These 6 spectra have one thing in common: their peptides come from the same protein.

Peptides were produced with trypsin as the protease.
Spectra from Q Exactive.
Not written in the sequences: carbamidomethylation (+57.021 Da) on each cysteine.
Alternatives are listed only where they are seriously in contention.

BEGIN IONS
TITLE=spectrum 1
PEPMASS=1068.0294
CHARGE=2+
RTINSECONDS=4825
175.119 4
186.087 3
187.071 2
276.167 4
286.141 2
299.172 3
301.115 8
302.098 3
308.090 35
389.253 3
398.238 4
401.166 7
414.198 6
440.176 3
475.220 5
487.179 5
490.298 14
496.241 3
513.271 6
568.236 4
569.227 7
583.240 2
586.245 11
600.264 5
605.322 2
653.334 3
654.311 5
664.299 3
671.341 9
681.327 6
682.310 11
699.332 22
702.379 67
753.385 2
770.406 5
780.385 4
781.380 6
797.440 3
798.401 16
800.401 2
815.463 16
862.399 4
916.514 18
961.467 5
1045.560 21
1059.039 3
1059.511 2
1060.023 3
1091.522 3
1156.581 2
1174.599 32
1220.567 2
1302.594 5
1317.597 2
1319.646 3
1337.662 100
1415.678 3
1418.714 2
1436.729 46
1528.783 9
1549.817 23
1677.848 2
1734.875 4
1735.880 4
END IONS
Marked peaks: y11 = 1337.662 | y6 = 702.379 | y12 = 1436.729 | y10 = 1174.599 | y13 = 1549.817 | b7 = 699.332 | y9 = 1045.560 | y8 = 916.514 | b8 = 798.401 | y7 = 815.463 | y4 = 490.298 | b6 = 586.245 | b7-NH3 = 682.310 | a7 = 671.341 | internal DGQ = 301.115 | b6-NH3 = 569.227 | b4 = 401.166 | b7-H2O = 681.327 | internal DGQL = 414.198 | b8-NH3 = 781.380 | b9 = 961.467 | a8 = 770.406 | b12-H2O = 1302.594 | y15 M+1 = 1735.880 | y2 = 276.167 | b6-H2O = 568.236 | y1 = 175.119 | b8-H2O = 780.385 | internal GQLV = 398.238 | y15 = 1734.875 | y11-H2O = 1319.646 | b13-H2O = 1415.678 | internal GQL = 299.172 | internal GED = 302.098 | internal GQ = 186.087 | y3 = 389.253 | b5-H2O = 440.176 | b3 = 286.141 | precursor-NH3 2+ = 1059.511 | internal GE = 187.071 | y12-H2O = 1418.714 | y5 = 605.322 | y10-H2O = 1156.581
Leading candidate: VGEDGQLVYEETLPDTITR, 99%

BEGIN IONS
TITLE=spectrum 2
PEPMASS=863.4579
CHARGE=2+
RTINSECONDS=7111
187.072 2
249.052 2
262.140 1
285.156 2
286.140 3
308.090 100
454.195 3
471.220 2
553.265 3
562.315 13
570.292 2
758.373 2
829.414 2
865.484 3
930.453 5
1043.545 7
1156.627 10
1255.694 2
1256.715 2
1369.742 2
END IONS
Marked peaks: y10 = 1156.627 | y9 = 1043.545 | y8 = 930.453 | b6-NH3 = 553.265 | b3 = 286.140 | b5-NH3 = 454.195 | b6 = 570.292 | b2 = 187.072 | internal VAN = 285.156 | y11 = 1255.694 | y6 = 758.373 | y12 = 1369.742 | y7 = 829.414 | b5 = 471.220 | y2 = 262.140
Leading candidate: GEVANVILTAFSYVDK, 99%

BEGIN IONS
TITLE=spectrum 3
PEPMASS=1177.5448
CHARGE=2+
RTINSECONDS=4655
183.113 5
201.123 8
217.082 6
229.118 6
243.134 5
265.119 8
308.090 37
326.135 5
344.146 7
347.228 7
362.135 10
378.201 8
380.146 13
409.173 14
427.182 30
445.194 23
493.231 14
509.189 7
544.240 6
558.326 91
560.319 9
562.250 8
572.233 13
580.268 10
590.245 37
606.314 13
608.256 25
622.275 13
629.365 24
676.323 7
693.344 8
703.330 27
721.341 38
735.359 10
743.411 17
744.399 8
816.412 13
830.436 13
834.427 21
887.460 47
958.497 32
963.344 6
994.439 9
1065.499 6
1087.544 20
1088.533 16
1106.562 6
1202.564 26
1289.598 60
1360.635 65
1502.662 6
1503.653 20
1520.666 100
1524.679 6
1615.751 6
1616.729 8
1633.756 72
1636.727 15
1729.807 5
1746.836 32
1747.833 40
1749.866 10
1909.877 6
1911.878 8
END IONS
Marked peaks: y15 = 1520.666 | y5 = 558.326 | y16 = 1633.756 | y14 = 1360.635 | y13 = 1289.598 | y9 = 887.460 | y17 M+1 = 1747.833 | b6 = 721.341 | b5-H2O = 590.245 | y17 = 1746.836 | y10 = 958.497 | b4-H2O = 427.182 | b6-H2O = 703.330 | y12 = 1202.564 | b5 = 608.256 | y6 = 629.365 | b4 = 445.194 | b7 = 834.427 | y15-NH3 = 1503.653 | y11 = 1087.544 | y7 = 743.411 | internal DTYL = 493.231 | y8 = 830.436 | internal DTY = 380.146 | b7-H2O = 816.412 | internal DTY-H2O = 362.135 | internal TYL = 378.201 | a6 = 693.344 | a2 = 201.123 | y16-NH3 = 1616.729 | internal TY = 265.119 | y3 = 347.228 | b3 = 344.146 | y16-H2O = 1615.751 | y15-H2O = 1502.662 | y18 = 1909.877 | internal DT = 217.082 | b2 = 229.118 | b9 = 1065.499 | b3-H2O = 326.135 | y17-NH3 = 1729.807
Leading candidate: EVDTYLLCASDEAGSNAPNSLK, 99%

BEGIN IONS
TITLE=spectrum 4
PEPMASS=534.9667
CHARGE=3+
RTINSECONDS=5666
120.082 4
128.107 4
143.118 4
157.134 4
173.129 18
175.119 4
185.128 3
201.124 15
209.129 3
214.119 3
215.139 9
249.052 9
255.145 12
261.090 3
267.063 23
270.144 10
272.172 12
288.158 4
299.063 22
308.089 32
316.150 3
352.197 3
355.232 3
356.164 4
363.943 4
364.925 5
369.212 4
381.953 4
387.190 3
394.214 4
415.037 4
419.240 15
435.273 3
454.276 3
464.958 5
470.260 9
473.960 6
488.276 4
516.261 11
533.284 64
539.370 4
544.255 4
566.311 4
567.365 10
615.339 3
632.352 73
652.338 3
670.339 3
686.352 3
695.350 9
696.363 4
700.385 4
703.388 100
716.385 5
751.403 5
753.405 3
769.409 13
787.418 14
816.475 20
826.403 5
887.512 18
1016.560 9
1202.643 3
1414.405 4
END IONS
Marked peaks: y6 = 703.388 | y5 = 632.352 | y4 = 533.284 | y7 = 816.475 | y8 = 887.512 | a2 = 173.129 | b2 = 201.124 | y3 = 419.240 | b8 = 787.418 | b8-H2O = 769.409 | y2-NH3 = 255.145 | y2 = 272.172 | y4-NH3 = 516.261 | b3-H2O = 270.144 | y9 = 1016.560 | b5-H2O = 470.260 | b7 = 716.385 | Imm-F = 120.082 | y1 = 175.119 | internal AL-CO = 157.134 | b3 = 288.158 | b5 = 488.276 | internal AL = 185.128 | internal ALAV = 355.232 | y6 2+ = 352.197 | internal VN = 214.119 | internal SVE = 316.150 | y11 = 1202.643 | internal SVEA = 387.190
Leading candidate: VTSLSVEALAVNFPR, 99%

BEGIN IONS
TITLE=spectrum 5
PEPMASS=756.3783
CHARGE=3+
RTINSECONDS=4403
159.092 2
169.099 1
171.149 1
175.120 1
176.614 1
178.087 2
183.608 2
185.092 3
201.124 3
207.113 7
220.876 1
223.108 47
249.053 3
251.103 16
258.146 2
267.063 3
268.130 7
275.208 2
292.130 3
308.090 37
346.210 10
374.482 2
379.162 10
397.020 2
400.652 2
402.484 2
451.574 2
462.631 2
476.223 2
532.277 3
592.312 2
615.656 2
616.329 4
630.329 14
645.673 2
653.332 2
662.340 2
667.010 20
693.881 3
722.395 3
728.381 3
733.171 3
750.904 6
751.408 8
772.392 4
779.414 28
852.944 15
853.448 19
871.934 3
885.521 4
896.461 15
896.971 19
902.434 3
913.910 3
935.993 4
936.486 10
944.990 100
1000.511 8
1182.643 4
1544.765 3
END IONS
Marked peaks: y20 2+ = 944.990 | a2 = 223.108 | y17 2+ = 779.414 | y19 2+ M+1 = 896.971 | y18 2+ M+1 = 853.448 | b2 = 251.103 | y18 2+ = 852.944 | y19 2+ = 896.461 | y20 3+ = 630.329 | y20-NH3 2+ = 936.486 | b3 = 379.162 | y3 = 346.210 | y21-NH3 2+ = 1000.511 | y16 2+ M+1 = 751.408 | y16 2+ = 750.904 | y20-H2O 2+ = 935.993 | y12 = 1182.643 | y15 2+ = 722.395 | internal PS = 185.092 | y5 = 532.277 | internal YQ = 292.130 | y14 2+ = 693.881 | b4 = 476.223 | y2-NH3 = 258.146
Leading candidate: SYQPSFGGGGFGGALRPVADAQK, 99%

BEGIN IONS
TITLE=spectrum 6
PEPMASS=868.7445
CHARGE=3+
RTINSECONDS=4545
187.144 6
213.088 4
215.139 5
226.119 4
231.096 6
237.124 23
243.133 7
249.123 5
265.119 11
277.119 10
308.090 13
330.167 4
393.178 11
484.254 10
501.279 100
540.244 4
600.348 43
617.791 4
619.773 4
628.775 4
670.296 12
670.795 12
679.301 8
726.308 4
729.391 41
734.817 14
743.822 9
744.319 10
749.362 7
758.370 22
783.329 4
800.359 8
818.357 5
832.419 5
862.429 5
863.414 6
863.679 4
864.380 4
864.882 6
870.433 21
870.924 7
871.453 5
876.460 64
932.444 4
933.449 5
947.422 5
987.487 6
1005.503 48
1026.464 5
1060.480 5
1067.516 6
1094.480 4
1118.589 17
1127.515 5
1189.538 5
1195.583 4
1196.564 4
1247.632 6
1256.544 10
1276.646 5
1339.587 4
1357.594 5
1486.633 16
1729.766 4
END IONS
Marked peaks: y4 = 501.279 | y7 = 876.460 | y8 = 1005.503 | y5 = 600.348 | y6 = 729.391 | a2 = 237.124 | y9 = 1118.589 | b12 = 1486.633 | b12-H2O 2+ = 734.817 | b11-H2O 2+ M+1 = 670.795 | b11-H2O 2+ = 670.296 | b3 = 393.178 | b2 = 265.119 | b10 = 1256.544 | internal FE = 277.119 | b12 2+ M+1 = 744.319 | y4-NH3 = 484.254 | b12 2+ = 743.822 | b13 2+ = 800.359 | b11 2+ = 679.301 | internal EL = 243.133 | y10 = 1247.632 | y8-H2O = 987.487 | b14 2+ = 864.882 | b11 = 1357.594 | internal FE-CO = 249.123 | internal EL-CO = 215.139 | b8 = 1026.464 | b4 = 540.244 | internal PQ = 226.119 | b10 2+ = 628.775 | b11-H2O = 1339.587 | b10-H2O 2+ = 619.773 | b6 = 783.329
Leading candidate: TYQFENKDTETELEFEVPQTR, 99%

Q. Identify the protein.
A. Putative alpha-macroglobulin (A0A4D5RM39, Ixodes scapularis).